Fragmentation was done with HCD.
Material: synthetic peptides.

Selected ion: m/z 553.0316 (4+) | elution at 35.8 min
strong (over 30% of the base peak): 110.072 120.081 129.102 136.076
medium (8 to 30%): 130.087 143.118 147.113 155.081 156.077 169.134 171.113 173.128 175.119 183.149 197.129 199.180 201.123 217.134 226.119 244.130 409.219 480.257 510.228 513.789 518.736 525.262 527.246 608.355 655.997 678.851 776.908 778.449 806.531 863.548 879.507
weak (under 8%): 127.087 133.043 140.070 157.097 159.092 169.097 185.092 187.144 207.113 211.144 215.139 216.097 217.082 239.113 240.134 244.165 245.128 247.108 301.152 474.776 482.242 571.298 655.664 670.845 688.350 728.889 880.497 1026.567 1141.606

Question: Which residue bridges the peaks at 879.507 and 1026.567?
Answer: Gap of 147.060 observed, consistent with residue mass 147.068 for phenylalanine (F).

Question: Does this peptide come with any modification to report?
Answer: No, nothing to report.

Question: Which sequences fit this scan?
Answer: FPSSTHPVNTDFTGIKASFR
How sure: 99%

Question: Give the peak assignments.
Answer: {"175.12": "y1", "409.22": "y3", "480.26": "y4", "608.36": "y5", "778.45": "y7", "879.51": "y8", "1026.57": "y9", "513.79": "y9 2+", "1141.61": "y10", "571.30": "y10 2+", "678.85": "y12 2+", "776.91": "y14 2+", "655.66": "y18 3+", "245.13": "b2", "217.13": "a2", "510.23": "internal PSSTH", "527.25": "internal PVNTD", "110.07": "H immonium", "120.08": "F immonium", "656.00": "y18 3+ M+1"}

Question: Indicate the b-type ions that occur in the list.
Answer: b2.